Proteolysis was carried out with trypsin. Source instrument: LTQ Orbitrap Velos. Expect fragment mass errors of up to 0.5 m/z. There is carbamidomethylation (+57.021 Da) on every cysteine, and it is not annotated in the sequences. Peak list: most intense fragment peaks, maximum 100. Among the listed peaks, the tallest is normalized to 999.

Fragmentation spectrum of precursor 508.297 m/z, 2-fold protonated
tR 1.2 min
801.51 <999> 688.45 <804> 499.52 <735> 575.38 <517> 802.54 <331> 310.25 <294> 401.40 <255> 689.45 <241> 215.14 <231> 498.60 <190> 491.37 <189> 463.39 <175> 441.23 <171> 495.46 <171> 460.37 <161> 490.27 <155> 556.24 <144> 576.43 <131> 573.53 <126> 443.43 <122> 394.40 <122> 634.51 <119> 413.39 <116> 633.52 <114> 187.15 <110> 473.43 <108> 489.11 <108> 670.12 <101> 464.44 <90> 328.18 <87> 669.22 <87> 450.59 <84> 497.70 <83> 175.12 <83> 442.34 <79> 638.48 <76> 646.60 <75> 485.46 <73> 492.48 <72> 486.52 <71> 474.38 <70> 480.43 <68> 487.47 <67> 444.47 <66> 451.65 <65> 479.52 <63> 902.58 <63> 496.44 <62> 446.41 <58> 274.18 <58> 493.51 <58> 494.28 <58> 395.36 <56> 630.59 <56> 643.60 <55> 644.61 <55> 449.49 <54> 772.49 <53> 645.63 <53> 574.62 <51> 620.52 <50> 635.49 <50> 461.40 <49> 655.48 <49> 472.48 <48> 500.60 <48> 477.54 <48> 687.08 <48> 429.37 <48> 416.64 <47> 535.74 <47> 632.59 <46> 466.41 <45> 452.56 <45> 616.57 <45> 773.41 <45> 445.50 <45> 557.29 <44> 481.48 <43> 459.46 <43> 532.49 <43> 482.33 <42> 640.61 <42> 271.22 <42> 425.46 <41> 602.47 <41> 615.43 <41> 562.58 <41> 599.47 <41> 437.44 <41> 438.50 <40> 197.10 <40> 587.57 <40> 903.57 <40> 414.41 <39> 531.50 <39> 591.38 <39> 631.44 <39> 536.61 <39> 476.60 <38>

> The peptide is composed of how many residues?
Residue count: 8.

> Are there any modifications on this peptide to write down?
No modifications to list.

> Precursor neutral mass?
In daltons, 1014.579, from (m/z − 1.00728) × 2.

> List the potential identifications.
  LTIIDWVR: 99%

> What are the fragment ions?
y1 = 175.12, a2 = 187.15, b2-H2O = 197.10, b2 = 215.14, y2 = 274.18, b3-H2O = 310.25, b3 = 328.18, y6^2 = 401.40, a4 = 413.39, b4 = 441.23, y3 = 460.37, y3 iso1 = 461.40, parent-H2O^2 = 499.52, b5 = 556.24, y4 = 575.38, y4 iso1 = 576.43, y5 = 688.45, y5 iso1 = 689.45, y6 = 801.51, y6 iso1 = 802.54, y7 = 902.58, y7 iso1 = 903.57

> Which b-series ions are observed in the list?
b2, b3, b4 and b5.

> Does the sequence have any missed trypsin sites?
It has none.